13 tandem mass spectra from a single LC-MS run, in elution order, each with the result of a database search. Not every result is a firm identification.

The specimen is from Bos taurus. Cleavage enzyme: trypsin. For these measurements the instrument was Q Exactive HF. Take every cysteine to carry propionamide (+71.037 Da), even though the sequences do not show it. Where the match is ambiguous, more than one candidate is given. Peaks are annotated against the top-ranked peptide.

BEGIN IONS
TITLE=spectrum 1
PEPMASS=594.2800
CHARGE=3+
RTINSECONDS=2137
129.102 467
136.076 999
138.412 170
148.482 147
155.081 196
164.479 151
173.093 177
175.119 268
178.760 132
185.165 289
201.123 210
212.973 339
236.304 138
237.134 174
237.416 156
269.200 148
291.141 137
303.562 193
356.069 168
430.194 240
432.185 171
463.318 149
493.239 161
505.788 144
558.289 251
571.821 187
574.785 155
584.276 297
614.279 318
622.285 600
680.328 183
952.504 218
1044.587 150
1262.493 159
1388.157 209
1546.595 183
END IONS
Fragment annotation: {"129.10": "y1-H2O+", "136.08": "immonium Y", "201.12": "b2+", "430.19": "b4+", "432.19": "internal PGYN", "493.24": "y4+", "558.29": "y5-CH4SO+", "614.28": "b6+", "622.29": "y5+"}
Match: ISNDPSPGYNIEQM[Oxidation]AK selected as M+1 (0.85)

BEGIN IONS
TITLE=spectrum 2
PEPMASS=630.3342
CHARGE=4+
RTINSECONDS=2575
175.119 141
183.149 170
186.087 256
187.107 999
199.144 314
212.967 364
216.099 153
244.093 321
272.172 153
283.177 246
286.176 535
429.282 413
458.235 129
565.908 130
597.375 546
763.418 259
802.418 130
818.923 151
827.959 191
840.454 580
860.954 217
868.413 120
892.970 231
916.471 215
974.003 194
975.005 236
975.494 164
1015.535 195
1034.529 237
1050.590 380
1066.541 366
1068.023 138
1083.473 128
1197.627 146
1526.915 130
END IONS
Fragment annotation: {"186.09": "internal AN", "187.11": "b2+", "199.14": "internal VV", "216.10": "internal NE-CO", "244.09": "internal NE", "283.18": "internal PGK", "286.18": "b3+", "429.28": "y4+", "597.38": "y6+", "763.42": "y14++", "827.96": "y15++", "840.45": "y8+", "974.00": "y17++", "1050.59": "y10+", "1066.54": "y19++", "1197.63": "y11+"}
Match: SVVVANYEESIKM[Oxidation]PINEPAPGKK selected as M+2 (0.99)

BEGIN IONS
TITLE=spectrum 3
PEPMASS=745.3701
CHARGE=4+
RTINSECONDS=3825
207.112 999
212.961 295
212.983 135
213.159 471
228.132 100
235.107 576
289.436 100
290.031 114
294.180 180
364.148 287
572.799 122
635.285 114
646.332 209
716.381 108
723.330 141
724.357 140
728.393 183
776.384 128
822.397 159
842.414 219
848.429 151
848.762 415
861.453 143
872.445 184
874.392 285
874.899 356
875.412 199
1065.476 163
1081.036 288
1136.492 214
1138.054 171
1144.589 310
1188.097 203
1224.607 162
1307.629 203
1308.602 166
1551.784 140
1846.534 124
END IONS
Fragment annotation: {"207.11": "a2+", "228.13": "internal VAG", "235.11": "b2+", "294.18": "y2+", "364.15": "b3+", "723.33": "y7+", "776.38": "y14++", "822.40": "y8+", "848.43": "y24+++", "848.76": "y24+++ isotope", "1081.04": "y20++", "1188.10": "y22++"}
Match: SFEAPATINSASLHPEKEFVVAGGEDFK selected as M+1 (0.90)

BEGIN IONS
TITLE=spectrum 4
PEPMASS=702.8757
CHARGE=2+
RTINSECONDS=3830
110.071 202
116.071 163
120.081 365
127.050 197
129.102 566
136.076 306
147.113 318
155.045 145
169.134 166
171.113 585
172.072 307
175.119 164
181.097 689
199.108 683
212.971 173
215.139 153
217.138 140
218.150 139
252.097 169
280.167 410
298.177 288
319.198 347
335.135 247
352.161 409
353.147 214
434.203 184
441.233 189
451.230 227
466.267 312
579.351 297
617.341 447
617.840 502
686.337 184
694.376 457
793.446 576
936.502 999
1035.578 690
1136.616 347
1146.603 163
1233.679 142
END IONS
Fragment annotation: {"120.08": "immonium F", "129.10": "y1-H2O+", "147.11": "y1+", "155.05": "b2-NH3+", "171.11": "internal PT-CO", "172.07": "b2+", "181.10": "internal PT-H2O", "199.11": "internal PT", "218.15": "y2+", "252.10": "b3-NH3+", "280.17": "internal PTV-H2O", "298.18": "internal PTV", "319.20": "y3+", "352.16": "b4-H2O+", "353.15": "b4-NH3+", "441.23": "internal PTVE[Methyl]", "451.23": "b5-H2O+", "466.27": "y4+", "579.35": "y5+", "617.34": "y11++", "617.84": "y11++ isotope", "694.38": "y6+", "793.45": "y7+", "936.50": "y8+", "1035.58": "y9+", "1136.62": "y10+", "1233.68": "y11+"}
Match: GNPTVE[Methyl]VDLFTAK (0.90)

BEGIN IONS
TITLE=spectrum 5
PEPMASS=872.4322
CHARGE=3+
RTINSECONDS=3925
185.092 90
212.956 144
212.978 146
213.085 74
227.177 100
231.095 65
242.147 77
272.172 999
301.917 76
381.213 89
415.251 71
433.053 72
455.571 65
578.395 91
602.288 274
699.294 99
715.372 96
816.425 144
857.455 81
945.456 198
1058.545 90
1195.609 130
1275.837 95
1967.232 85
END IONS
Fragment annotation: {"185.09": "internal PS", "213.09": "internal DP", "227.18": "b2+", "231.10": "internal ET", "272.17": "y2+", "415.25": "b4+", "602.29": "y5+", "699.29": "internal PSEQQE", "715.37": "y6+", "816.43": "y7+", "857.46": "b8+", "945.46": "y8+", "1058.55": "y9+"}
Match: LLSTLAEEPSEQQELETLSQDPR selected as M+2 (0.55) or LLSTLAEEPSEQ[Deamidated]QELETLSQDPR selected as M+1 (0.15) or LLSTLAEEPSEQQ[Deamidated]ELETLSQDPR selected as M+1 (0.15)

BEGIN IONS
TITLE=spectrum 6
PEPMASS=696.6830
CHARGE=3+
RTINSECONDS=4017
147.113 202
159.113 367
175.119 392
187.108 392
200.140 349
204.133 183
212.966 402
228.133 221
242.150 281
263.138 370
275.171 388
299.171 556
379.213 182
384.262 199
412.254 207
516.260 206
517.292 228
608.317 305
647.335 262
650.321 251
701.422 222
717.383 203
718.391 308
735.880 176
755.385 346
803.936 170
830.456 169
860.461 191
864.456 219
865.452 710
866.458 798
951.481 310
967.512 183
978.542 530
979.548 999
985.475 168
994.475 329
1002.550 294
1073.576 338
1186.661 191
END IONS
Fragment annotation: {"147.11": "y1+", "159.11": "a2+", "187.11": "b2+", "204.13": "y2+", "275.17": "y3+", "517.29": "y5+", "701.42": "y7+", "735.88": "y14++", "830.46": "y8+", "985.48": "y19-H2O++", "994.48": "y19++", "1002.55": "y10+", "1073.58": "y11+", "1186.66": "y12+"}
Match: VSDDTVM[Oxidation]HLATAEALLEAGK selected as M+1 (0.95)

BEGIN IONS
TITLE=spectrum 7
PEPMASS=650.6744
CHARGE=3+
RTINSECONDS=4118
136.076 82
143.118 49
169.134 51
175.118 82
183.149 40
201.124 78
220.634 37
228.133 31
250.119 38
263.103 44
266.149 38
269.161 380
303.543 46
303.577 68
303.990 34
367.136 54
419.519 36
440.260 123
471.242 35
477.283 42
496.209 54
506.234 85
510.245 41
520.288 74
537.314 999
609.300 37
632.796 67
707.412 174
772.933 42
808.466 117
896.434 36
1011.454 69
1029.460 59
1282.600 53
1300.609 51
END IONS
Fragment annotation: {"175.12": "y1+", "220.63": "y4++", "263.10": "internal FD", "266.15": "internal PPA", "269.16": "y5++", "440.26": "y4+", "496.21": "b4+", "506.23": "b9-H2O++", "520.29": "y5-NH3+", "537.31": "y5+", "609.30": "b5+", "707.41": "y7+", "808.47": "y8+", "1011.45": "b9-H2O+", "1029.46": "b9+", "1282.60": "b12-H2O+", "1300.61": "b12+"}
Match: DNH[Oxidation]LLGTFDLTGIPPAPR (0.45)

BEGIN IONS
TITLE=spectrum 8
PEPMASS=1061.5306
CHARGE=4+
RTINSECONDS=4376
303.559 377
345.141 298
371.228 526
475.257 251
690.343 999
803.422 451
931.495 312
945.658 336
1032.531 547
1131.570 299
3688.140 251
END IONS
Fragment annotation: {"345.14": "internal SQE", "371.23": "b4+", "475.26": "y4+", "690.34": "y6+", "803.42": "y7+", "931.50": "y8+", "1032.53": "y9+"}
Match: SAVLISTKPGCFIAGADLNM[Oxidation]LNSCTTSQEVTQISQEAQK selected as M+1 (0.40) or SAVLISTKP[Oxidation]GCFIAGADLNMLNSCTTSQEVTQISQEAQK selected as M+1 (0.15)

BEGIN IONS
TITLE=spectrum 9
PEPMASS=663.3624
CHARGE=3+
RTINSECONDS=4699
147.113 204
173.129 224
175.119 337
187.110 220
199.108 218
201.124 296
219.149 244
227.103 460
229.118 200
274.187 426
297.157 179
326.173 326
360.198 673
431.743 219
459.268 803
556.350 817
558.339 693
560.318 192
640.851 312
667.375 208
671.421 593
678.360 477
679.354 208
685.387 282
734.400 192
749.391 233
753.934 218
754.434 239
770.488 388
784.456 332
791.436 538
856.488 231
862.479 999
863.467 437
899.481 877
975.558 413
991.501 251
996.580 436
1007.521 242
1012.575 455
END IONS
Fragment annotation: {"175.12": "y1+", "219.15": "a2+", "326.17": "internal PEV", "360.20": "y4+", "459.27": "y5+", "558.34": "y6+", "671.42": "y7+", "734.40": "b6+", "770.49": "y8+", "991.50": "b8+", "996.58": "y10+"}
Match: FVSCLLEQPEVLVVGAGR selected as M+1 (0.90)

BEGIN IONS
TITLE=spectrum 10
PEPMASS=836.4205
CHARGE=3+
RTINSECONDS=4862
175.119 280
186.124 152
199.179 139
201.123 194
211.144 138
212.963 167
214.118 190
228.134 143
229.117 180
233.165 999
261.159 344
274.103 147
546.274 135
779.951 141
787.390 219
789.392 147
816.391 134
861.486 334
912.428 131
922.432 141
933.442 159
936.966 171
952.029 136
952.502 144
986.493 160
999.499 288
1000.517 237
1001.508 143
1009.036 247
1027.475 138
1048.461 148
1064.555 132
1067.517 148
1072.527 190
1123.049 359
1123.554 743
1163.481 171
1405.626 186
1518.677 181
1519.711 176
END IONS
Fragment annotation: {"175.12": "y1+", "233.17": "a2+", "261.16": "b2+", "274.10": "internal TGD", "546.27": "y4+", "816.39": "y13++", "933.44": "y7+", "936.97": "y15++", "986.49": "y16++", "1048.46": "y8+", "1072.53": "y18++", "1123.05": "y19++", "1123.55": "y19++ isotope", "1163.48": "y9+", "1405.63": "y11+"}
Match: FLTGDVIQIINKDDSNWWQGR selected as M+2 (0.99)

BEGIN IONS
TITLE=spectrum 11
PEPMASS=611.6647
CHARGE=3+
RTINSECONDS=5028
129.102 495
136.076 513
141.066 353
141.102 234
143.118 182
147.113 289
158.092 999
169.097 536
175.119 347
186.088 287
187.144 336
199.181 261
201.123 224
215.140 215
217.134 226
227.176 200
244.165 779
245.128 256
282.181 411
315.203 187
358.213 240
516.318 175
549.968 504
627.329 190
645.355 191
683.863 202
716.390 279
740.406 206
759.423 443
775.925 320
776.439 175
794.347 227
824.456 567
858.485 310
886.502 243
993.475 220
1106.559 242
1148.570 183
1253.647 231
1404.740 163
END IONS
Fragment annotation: {"129.10": "y1-H2O+", "147.11": "y1+", "158.09": "a2+", "186.09": "b2+", "244.17": "y2+", "282.18": "internal PAI", "315.20": "y3+", "549.97": "y15+++", "627.33": "y11++", "683.86": "y12++", "740.41": "y13++", "775.93": "y14++", "824.46": "y15++", "993.48": "y9+", "1106.56": "b10+", "1253.65": "y11+"}
Match: NAPAIIFIDELDAIAPK, carrying a sodium ion in place of a proton (+21.982 Da) at an undetermined site (0.90)

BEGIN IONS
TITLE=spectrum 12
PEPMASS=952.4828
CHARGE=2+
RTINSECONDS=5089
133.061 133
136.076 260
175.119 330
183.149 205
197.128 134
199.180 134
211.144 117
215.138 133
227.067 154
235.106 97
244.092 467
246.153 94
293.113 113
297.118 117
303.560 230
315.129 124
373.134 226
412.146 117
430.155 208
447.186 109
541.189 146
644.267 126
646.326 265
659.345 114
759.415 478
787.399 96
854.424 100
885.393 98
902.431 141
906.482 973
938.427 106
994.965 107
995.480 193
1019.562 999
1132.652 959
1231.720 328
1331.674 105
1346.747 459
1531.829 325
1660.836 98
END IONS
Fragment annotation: {"175.12": "y1+", "227.07": "b2-NH3+", "244.09": "b2+", "297.12": "internal QEG-H2O", "315.13": "internal QEG", "373.13": "b3+", "412.15": "b4-H2O+", "430.16": "b4+", "541.19": "b5-NH3+", "646.33": "y5+", "759.42": "y6+", "885.39": "b8+", "906.48": "y7+", "1019.56": "y8+", "1132.65": "y9+", "1231.72": "y10+", "1346.75": "y11+", "1531.83": "y13+"}
Match: DQEGQDVLLFID[Dehydrated]NIFR (0.85)

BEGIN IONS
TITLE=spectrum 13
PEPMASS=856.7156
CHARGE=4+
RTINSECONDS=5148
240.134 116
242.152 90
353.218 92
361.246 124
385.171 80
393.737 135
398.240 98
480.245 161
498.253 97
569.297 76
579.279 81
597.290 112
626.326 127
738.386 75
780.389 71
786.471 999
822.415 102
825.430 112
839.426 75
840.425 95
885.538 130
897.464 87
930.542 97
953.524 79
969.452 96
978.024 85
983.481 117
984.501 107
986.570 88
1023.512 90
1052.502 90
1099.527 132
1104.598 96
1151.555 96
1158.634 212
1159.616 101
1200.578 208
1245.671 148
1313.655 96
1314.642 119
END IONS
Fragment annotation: {"240.13": "internal PAA", "353.22": "internal LPAA", "361.25": "y3+", "385.17": "b4-H2O+", "393.74": "y7++", "498.25": "b5-H2O+", "569.30": "b6-H2O+", "597.29": "internal PAAIED", "786.47": "y7+", "839.43": "b9-H2O+", "840.43": "b9-NH3+", "885.54": "y8+", "978.02": "y19++", "986.57": "y9+", "1158.63": "y11+", "1245.67": "y12+"}
Match: EATTLANGVLASLNLPAAIEDLSGDTVPQSILTK selected as M+1 (0.55)